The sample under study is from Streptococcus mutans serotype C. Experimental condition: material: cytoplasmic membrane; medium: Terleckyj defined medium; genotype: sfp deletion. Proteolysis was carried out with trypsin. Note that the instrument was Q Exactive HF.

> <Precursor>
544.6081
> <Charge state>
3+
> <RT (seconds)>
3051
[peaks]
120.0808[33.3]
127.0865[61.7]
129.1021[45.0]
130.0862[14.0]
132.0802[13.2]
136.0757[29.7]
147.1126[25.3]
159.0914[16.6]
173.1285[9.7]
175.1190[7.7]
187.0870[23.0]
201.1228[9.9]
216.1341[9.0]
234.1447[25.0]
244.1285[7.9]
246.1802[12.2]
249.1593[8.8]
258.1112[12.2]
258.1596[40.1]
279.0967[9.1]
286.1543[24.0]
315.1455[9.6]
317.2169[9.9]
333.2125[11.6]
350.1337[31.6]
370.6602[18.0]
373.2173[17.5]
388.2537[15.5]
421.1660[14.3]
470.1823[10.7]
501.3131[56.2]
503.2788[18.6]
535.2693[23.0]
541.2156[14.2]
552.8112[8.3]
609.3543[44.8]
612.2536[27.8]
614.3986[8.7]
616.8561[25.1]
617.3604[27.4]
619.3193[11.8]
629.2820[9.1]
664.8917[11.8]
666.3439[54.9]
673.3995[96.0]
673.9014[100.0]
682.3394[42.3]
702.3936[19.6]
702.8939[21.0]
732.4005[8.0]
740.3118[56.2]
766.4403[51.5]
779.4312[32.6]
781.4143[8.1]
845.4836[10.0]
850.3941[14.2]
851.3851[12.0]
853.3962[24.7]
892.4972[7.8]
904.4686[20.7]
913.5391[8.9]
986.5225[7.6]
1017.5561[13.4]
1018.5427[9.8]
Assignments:
y1 +K	147.1126
y2 +V	246.1802
y3 +A	317.2169
y4 +A	388.2537
y5 +D	503.2788
y6 +Y	666.3439
y7 +L	779.4312
b4	470.1823
b5 +A	541.2156
b6 +A	612.2536
b7 +Q	740.3118
b7 2+	370.6602
b8 +I	853.3962
y1-H2O	129.1021
y1-NH3	130.0862
int. YDA	350.1337
immonium Y	136.0757
Peptide: C[Propionamide]SAHAAQILYDAAVK
ID confidence: 0.70